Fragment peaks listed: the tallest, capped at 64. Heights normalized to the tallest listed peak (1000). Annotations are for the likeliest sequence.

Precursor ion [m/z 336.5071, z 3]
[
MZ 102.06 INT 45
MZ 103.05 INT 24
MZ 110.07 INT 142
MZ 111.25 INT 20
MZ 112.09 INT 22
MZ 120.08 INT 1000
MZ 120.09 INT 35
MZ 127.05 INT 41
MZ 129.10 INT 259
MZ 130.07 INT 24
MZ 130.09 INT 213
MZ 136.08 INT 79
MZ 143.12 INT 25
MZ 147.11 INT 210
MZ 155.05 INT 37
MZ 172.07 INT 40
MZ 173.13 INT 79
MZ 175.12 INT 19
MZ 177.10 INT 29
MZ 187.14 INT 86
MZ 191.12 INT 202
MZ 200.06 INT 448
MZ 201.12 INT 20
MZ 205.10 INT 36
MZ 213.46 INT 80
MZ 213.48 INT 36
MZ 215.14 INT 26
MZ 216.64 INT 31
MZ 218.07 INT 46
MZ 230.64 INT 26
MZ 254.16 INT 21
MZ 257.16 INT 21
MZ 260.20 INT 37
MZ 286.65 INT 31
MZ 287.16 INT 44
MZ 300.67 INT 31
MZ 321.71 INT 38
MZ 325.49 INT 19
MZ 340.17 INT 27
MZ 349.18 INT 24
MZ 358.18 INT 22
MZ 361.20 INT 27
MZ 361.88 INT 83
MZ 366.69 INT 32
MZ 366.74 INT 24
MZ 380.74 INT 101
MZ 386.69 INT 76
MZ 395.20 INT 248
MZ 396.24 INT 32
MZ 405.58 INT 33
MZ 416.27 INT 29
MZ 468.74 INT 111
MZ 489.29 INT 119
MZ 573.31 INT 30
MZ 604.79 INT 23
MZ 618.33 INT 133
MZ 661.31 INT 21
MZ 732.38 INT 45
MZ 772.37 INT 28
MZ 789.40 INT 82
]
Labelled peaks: 102.06 immonium E; 112.09 immonium R-NH3; 120.08 immonium F; 129.10 y1-H2O; 130.09 y1-NH3; 147.11 y1; 172.07 internal GN; 177.10 internal FG-CO; 191.12 a2; 205.10 internal FG; 300.67 y4-H2O^2; 358.18 y5-NH3^2; 366.69 y5^2; 386.69 y6-NH3^2; 395.20 y6^2; 468.74 y7^2; 489.29 y3; 618.33 y4; 732.38 y5; 772.37 y6-NH3; 789.40 y6
Top hit: AFGNEWRK (confident, 99%)
Formula: C46H66N14O12 | Monoisotopic mass: 1006.4985 Da | Mass error: +1.0 ppm | Bond coverage: 6 of 7 | Protein match: Tubulin-specific chaperone E (Tbce, Q8CIV8) | Organism: Mus musculus | Measured neutral mass: 1006.499 Da

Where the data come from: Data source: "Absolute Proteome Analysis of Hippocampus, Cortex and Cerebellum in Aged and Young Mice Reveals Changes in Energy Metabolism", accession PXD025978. Material from Mus musculus was analysed. Recorded for this sample: strain: C57BL/10J; extract: SDS lysate, MED FASP LysC and trypsin digest. Digestion was done with trypsin. Mass spectrometer Q Exactive HF, fragmentation HCD.